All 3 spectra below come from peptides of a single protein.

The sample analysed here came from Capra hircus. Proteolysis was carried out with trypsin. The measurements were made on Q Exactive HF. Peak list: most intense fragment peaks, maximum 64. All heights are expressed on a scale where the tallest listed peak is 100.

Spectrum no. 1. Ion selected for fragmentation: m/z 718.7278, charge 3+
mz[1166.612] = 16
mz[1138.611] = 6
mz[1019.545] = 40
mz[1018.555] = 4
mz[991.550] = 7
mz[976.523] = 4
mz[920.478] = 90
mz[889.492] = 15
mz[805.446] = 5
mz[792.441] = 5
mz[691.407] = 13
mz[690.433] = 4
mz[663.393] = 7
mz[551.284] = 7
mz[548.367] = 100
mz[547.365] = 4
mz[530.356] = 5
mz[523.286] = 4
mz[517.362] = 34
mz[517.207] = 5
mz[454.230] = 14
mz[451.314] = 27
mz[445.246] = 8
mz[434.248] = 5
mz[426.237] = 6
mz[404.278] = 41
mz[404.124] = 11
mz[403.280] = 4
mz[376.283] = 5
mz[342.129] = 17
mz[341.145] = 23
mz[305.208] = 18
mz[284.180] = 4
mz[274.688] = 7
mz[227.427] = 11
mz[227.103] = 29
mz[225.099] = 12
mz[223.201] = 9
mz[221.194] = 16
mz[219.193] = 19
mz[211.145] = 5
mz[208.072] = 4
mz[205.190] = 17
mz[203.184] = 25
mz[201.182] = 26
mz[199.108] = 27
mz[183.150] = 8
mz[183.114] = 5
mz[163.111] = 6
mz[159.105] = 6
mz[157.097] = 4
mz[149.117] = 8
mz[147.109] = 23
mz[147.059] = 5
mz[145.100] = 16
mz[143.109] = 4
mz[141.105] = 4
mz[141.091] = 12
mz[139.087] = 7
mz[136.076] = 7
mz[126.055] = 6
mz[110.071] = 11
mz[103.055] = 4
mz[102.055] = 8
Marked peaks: 102.055 (imm(E)); 199.108 (internal-PE-CO); 227.103 (internal-PE); 274.688 (y2++); 305.208 (intact tag); 342.129 (internal-PED); 376.283 (a1); 404.124 (internal-C[Propionamide]GGD); 404.278 (b1); 445.246 (y5++); 451.314 (y1); 517.362 (b2); 530.356 (y2-H2O); 548.367 (y2); 663.393 (y3); 691.407 (b3); 792.441 (y4); 805.446 (b5); 889.492 (y5); 920.478 (b6); 991.550 (a7); 1019.545 (b7); 1138.611 (a8); 1166.612 (b8)
Proposed sequence: [iTRAQ8plex]-VLC[Propionamide]GGDVFVPEDPK[iTRAQ8plex]
Confidence: strong

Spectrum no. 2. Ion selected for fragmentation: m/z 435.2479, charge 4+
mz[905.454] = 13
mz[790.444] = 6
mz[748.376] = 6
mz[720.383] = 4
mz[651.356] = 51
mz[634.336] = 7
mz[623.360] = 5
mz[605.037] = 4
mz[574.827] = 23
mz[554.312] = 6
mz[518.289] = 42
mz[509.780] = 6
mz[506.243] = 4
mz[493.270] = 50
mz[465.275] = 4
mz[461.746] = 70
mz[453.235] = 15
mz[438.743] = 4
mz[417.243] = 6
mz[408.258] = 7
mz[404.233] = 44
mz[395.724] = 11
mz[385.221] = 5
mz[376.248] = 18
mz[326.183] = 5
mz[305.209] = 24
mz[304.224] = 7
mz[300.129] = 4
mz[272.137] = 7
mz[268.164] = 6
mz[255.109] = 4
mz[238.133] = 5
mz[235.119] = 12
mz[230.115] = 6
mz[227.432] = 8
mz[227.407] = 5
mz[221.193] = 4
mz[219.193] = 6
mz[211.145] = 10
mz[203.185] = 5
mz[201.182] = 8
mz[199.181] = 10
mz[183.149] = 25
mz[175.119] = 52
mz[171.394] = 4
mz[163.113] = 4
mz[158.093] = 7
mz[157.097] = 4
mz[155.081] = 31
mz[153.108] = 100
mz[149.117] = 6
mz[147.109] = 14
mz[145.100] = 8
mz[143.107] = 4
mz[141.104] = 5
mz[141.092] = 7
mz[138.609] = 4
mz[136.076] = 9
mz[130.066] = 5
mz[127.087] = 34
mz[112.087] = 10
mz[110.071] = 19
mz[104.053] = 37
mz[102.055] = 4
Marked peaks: 102.055 (imm(E)); 104.053 (imm(M)); 110.071 (imm(H)); 112.087 (imm(R-NH3)); 127.087 (internal-GP-CO); 155.081 (internal-GP); 158.093 (y1-NH3); 175.119 (y1); 183.149 (internal-PL-CO); 211.145 (internal-PL); 235.119 (internal-PH); 268.164 (internal-GPL); 272.137 (internal-N[Deamidated]R); 326.183 (y5++); 385.221 (internal-IN[Deamidated]R); 395.724 (y6-NH3++); 404.233 (y6++); 408.258 (a1); 417.243 (y3); 453.235 (y7-NH3++); 461.746 (y7++); 465.275 (a2); 493.270 (b2); 506.243 (internal-N[Deamidated]RPH); 509.780 (y8-NH3++); 518.289 (y8++); 574.827 (y9++); 623.360 (y10++); 634.336 (y5-NH3); 651.356 (y5); 905.454 (y7-NH3)
Proposed sequence: [iTRAQ8plex]-MGPLIN[Deamidated]RPHLER
Confidence: very strong

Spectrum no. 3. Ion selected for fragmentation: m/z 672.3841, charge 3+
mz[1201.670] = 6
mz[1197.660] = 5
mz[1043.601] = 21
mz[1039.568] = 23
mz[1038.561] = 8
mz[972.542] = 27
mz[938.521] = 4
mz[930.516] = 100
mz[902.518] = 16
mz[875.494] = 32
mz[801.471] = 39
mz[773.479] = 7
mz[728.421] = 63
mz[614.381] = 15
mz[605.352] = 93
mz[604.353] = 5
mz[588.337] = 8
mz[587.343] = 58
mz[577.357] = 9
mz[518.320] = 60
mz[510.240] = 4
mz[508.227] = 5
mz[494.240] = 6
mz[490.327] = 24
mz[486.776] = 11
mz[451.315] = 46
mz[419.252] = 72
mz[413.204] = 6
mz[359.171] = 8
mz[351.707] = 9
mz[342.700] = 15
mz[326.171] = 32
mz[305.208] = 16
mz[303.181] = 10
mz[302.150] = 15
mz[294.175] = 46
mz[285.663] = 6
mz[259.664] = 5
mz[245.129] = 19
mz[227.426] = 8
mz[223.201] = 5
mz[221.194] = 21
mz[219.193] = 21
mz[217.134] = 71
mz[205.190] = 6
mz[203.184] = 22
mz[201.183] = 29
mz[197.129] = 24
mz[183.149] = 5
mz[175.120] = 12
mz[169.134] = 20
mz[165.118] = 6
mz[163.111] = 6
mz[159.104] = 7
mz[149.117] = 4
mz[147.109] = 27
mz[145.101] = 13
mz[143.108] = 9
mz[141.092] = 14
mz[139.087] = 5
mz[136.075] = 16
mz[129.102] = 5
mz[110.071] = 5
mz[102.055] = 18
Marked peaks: 102.055 (imm(E)); 136.075 (imm(Y)); 169.134 (internal-PV-CO); 197.129 (internal-PV); 217.134 (internal-PF-CO); 245.129 (internal-PF); 302.150 (internal-PFG); 326.171 (internal-PVE); 359.171 (internal-PFGG); 413.204 (internal-SPVE); 419.252 (b1); 451.315 (y1); 486.776 (y6++); 490.327 (a2); 518.320 (b2); 577.357 (a3); 587.343 (b3-H2O); 605.352 (b3); 614.381 (y2); 728.421 (y4); 773.479 (a5); 801.471 (b5); 875.494 (y5); 902.518 (a6); 930.516 (b6); 972.542 (y6); 1043.601 (b7)
Proposed sequence: [iTRAQ8plex]-NVSPVELPFGGYK[iTRAQ8plex]
Confidence: very strong

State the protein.
4-trimethylaminobutyraldehyde dehydrogenase (ALDH9A1, A0A8C2QRR7).

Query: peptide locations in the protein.
MGPLINRPHLER (353-364), VLCGGDVFVPEDPK (379-392), NVSPVELPFGGYK (475-487).

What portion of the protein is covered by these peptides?
The protein has 520 residues and they cover 39 of them (8%).